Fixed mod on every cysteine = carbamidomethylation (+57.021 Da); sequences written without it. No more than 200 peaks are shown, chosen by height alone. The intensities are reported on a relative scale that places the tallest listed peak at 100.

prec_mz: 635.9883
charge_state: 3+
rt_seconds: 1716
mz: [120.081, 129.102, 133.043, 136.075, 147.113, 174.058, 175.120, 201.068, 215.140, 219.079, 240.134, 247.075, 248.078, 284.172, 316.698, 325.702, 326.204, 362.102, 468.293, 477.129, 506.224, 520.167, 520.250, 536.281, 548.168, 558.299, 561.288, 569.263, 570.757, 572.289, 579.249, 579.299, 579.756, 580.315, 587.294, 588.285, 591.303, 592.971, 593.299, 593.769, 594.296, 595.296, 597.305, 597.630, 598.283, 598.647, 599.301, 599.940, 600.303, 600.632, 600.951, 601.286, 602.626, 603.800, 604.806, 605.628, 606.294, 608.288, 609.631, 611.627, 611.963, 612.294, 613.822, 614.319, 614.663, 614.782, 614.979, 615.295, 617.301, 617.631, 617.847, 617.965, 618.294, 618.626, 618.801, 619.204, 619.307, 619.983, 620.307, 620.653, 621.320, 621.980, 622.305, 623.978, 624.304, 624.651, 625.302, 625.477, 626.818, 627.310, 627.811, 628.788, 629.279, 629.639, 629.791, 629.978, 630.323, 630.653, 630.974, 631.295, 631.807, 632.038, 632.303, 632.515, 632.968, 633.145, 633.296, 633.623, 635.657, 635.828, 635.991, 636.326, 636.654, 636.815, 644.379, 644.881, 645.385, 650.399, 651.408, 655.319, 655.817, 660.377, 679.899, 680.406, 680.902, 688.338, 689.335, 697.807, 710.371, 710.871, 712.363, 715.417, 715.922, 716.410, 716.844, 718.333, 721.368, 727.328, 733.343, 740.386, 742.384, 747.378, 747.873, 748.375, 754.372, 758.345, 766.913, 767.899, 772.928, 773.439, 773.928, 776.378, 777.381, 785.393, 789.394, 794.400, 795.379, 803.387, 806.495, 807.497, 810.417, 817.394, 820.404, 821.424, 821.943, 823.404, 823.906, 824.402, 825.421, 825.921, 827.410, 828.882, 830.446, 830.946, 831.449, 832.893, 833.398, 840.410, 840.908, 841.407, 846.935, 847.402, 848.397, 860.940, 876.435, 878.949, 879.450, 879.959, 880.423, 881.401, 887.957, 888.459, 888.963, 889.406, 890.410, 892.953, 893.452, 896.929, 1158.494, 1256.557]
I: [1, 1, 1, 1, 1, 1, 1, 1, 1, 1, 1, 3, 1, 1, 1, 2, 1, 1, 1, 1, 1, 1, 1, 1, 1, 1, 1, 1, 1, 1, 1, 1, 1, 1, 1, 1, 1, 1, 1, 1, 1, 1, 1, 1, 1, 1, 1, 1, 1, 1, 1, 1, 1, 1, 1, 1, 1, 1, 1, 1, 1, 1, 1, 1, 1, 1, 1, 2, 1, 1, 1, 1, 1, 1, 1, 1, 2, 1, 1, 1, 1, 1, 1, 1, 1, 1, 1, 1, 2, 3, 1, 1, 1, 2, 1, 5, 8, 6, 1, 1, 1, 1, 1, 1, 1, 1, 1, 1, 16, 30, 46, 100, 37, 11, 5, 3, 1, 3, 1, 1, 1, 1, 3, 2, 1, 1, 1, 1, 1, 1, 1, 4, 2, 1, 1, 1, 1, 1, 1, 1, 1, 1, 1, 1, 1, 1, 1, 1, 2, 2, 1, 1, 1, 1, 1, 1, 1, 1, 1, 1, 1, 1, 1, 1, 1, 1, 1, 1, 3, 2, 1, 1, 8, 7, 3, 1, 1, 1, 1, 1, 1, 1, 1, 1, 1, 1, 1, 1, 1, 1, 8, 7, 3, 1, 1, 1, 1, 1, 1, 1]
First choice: MDDDAAPRVEGVPVAVHK (firm, 99%)
PTMs: none
Calculated monoisotopic mass: 1904.9414 Da
Precursor error: +0.9 ppm
Share of listed intensity explained: 56%
Bonds covered: 11 of 17
Neutral mass: 1904.943 Da
Residues whose order the peaks leave open: P7-E10, P13-V16
Explained peaks: 147.113 y1, 284.172 y2, 650.399 y6, 325.702 y6 2+, 806.495 y8, 644.379 y12 2+, 679.899 y13 2+, 715.417 y14 2+, 772.928 y15 2+, 830.446 y16 2+, 887.957 y17 2+, 247.075 b2, 362.102 b3, 477.129 b4, 548.168 b5, 619.204 b6, 579.249 b11 2+, 1256.557 b12, 628.788 b12 2+, 880.423 b17 2+, 129.102 y1-H2O, 878.949 y17-H2O 2+, 718.333 b14-NH3 2+, 803.387 b16-NH3 2+, 219.079 a2, 520.167 a5, 629.978 precursor-H2O 3+, 635.991 precursor 3+, 240.134 AAP internal, 248.078 b2 M+1, 326.204 y6 2+ M+1, 579.756 b11 2+ M+1, 636.326 precursor 3+ M+1, 644.881 y12 2+ M+1, 645.385 y12 2+ M+2, 651.408 y6 M+1, 680.406 y13 2+ M+1, 680.902 y13 2+ M+2, 715.922 y14 2+ M+1, 807.497 y8 M+1, 830.946 y16 2+ M+1, 831.449 y16 2+ M+2, 879.450 y17-H2O 2+ M+1, 879.959 y17-H2O 2+ M+2, 888.459 y17 2+ M+1, 888.963 y17 2+ M+2

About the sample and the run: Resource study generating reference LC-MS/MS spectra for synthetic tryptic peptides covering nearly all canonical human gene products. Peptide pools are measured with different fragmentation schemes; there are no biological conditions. Sample conditions: run type: standard. Fragmentation used: HCD. The peptides are synthetic standards.